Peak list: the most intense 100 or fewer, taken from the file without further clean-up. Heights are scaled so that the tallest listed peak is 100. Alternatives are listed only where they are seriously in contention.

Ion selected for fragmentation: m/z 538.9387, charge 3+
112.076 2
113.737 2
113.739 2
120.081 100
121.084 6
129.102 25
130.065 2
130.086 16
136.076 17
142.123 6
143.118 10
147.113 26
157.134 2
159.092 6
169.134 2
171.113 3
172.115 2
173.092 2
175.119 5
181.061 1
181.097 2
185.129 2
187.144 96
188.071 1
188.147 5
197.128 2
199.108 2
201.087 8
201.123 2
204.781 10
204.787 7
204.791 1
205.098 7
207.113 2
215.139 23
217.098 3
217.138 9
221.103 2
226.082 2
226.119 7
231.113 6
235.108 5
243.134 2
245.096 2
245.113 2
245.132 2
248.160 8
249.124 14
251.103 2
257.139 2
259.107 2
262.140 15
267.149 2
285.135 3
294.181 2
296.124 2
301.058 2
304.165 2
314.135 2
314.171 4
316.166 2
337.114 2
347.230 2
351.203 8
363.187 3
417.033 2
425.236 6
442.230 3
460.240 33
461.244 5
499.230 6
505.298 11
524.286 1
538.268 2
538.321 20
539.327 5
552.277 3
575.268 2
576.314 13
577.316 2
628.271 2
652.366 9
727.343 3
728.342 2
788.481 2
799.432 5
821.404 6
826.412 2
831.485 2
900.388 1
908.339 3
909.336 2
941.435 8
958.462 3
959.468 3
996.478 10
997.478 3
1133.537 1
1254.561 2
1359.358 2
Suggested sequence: TLAEIEHFVDPTDK
Probability correct: 99%
Lower-ranked matches: none
Chemical formula: C72H111N17O25
Bond coverage: 8 of 13
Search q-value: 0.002
Specificity: one end was not made by the enzyme
Fragment assignments:
| m/z | ion |
|---|---|
| 120.08 | imm(F) |
| 121.08 | imm(F) M+1 |
| 129.10 | y(1)-H2O |
| 130.09 | y(1)-NH3 |
| 147.11 | y(1) |
| 157.13 | int. LA-CO |
| 171.11 | int. PT-CO |
| 173.09 | y(3)-H2O(2+) |
| 181.10 | int. PT-H2O |
| 185.13 | int. LA |
| 187.14 | a(2) |
| 188.15 | a(2) M+1 |
| 197.13 | b(2)-H2O |
| 199.11 | int. PT |
| 201.09 | int. AE |
| 215.14 | b(2) |
| 243.13 | int. EI |
| 245.11 | y(2)-NH3 |
| 257.14 | int. HF-CO |
| 262.14 | y(2) |
| 285.14 | int. HF |
| 296.12 | int. DPT-H2O |
| 314.14 | int. DPT |
| 314.17 | int. LAE |
| 363.19 | y(3) |
| 442.23 | y(4)-H2O |
| 460.24 | y(4) |
| 461.24 | y(4) M+1 |
| 499.23 | int. HFVD |
| 575.27 | y(5) |
| 821.40 | y(7) |
| 941.44 | y(8)-NH3 |
| 958.46 | y(8) |
| 959.47 | y(8) M+1 |

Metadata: Protease used: trypsin. Measured on Q Exactive.